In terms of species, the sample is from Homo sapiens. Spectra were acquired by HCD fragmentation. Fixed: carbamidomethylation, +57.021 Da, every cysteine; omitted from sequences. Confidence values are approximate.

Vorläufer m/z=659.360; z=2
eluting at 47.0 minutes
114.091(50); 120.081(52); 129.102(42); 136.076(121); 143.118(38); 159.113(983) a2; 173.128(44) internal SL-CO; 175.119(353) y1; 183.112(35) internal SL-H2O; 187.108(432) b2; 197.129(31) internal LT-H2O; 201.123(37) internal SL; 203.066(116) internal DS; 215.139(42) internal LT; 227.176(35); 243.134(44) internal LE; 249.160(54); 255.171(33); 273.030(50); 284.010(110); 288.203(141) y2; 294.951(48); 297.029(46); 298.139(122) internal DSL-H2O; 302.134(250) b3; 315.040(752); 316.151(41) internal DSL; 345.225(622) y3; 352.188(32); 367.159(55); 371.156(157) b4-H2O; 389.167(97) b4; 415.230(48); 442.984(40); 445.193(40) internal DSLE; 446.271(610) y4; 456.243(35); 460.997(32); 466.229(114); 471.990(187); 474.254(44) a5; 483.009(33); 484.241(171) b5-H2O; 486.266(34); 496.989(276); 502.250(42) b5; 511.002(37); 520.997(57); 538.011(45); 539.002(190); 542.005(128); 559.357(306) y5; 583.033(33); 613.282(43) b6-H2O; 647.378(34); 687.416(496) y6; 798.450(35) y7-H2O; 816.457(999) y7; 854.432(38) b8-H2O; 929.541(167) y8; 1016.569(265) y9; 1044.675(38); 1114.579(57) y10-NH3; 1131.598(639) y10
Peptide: SVDSLEQLTGIR
Confidence: 0.90
Other candidates: none
Modified residues: none
Formula: C55H96N16O21
Calculated mass: 1316.6936 Da
Matched intensity: 72%
Protein's organism: Homo sapiens
Precursor neutral mass: 1316.705 Da